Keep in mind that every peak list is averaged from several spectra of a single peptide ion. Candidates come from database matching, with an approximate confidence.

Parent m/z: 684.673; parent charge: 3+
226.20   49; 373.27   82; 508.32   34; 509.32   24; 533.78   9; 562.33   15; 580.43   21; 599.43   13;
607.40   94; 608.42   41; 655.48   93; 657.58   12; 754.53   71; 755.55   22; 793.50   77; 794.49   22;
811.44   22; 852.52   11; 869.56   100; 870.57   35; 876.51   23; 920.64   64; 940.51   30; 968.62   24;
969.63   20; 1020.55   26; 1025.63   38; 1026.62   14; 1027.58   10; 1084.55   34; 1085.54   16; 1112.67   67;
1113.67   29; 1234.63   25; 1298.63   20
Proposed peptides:
  RGFM[+15.9949]VWM[+15.9949]SGVDVGPKPEK, probability 0.90
  RGFM[+15.9949]VW[+15.9949]MSGVDVGPKPEK, probability 0.05
The site of the modification is ambiguous.
Elemental formula: C91H142N24O26S2
Intensity explained: 76%
Peak assignments for the first candidate:
m/z 373.27: y3
m/z 655.48: y6
m/z 754.53: y7
m/z 869.56: y8
m/z 968.62: y9
m/z 1025.63: y10
m/z 1112.67: y11
m/z 508.32: b4
m/z 607.40: b5
m/z 793.50: b6
m/z 940.51: b7
m/z 1084.55: b9
m/z 1298.63: b11
m/z 580.43: y5-18
m/z 852.52: y8-17
m/z 533.78: b9-18^2+
m/z 608.42: b5 iso1
m/z 755.55: y7 iso1
m/z 794.49: b6 iso1
m/z 870.57: y8 iso1
m/z 1026.62: y10 iso1
m/z 1085.54: b9 iso1
m/z 1113.67: y11 iso1

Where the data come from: organism=Zea mays. For these spectra the fragmentation method was HCD. MS2 resolution: low (0.5 m/z tolerance).